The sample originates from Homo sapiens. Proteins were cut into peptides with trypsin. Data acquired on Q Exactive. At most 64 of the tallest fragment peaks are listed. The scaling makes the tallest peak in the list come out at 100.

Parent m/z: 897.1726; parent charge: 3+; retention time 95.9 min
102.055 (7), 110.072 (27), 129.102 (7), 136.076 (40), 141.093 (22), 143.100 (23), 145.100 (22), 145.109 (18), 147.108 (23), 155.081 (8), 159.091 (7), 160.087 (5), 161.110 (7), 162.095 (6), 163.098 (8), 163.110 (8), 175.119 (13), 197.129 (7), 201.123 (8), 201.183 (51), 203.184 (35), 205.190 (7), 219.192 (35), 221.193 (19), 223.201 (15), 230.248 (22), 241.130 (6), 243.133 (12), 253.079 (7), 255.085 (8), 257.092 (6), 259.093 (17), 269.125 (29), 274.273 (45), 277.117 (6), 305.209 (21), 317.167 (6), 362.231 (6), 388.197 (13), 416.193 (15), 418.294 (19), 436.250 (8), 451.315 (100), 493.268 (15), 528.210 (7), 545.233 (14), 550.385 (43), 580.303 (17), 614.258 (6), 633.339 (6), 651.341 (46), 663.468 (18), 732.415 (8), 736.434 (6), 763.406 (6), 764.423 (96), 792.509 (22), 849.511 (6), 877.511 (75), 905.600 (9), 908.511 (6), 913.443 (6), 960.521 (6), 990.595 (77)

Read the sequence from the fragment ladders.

The neutral mass of the precursor (m/z 897.1726, 3+) is 2688.496 Da.

For the y series, read from the C-terminus and start from water plus a proton (19.018):
y1 451.315: +432.297 = K(+304.21)
y2 550.385: +99.070 = V
y3 663.468: +113.083 = L/I
y4 792.509: +129.041 = E
y5 905.600: +113.091 = L/I
Taking the last y ion from MH+ leaves 1783.90 = a gap, not read here

b series, read from the N-terminus, beginning at a proton (1.007):
b1 362.231: +361.224 = G with the terminal +304.21
b2 493.268: +131.037 = M
b3 580.303: +87.035 = S
b4 651.341: +71.038 = A
b5 764.423: +113.082 = L/I
b6 877.511: +113.088 = L/I
b7 990.595: +113.084 = L/I

Joining the ladders at b 990.595 and y 905.600: 794.32 = a gap, not read here

Result: [iTRAQ8plex]-GMSALLL(794.32 Da)LELVK[iTRAQ8plex], incomplete where a mass is shown. I and L are not distinguished.

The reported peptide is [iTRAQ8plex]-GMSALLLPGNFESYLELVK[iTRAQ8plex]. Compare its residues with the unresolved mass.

PGNFESY accounts for the 794.32 gap (calc. 794.324).
Total: 2688.502 Da calculated, 2688.496 Da from the precursor.

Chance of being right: 0.99
Matched peaks: 102.055 = imm(E) | 136.076 = imm(Y) | 155.081 = internal PG | 243.133 = internal LE | 269.125 = internal PGN | 277.117 = internal FE | 305.209 = tag ion | 362.231 = b_1 | 416.193 = internal PGNF | 451.315 = y_1 | 493.268 = b_2 | 545.233 = internal PGNFE | 550.385 = y_2 | 580.303 = b_3 | 651.341 = b_4 | 663.468 = y_3 | 736.434 = a_5 | 764.423 = b_5 | 792.509 = y_4 | 849.511 = a_6 | 877.511 = b_6 | 905.600 = y_5 | 990.595 = b_7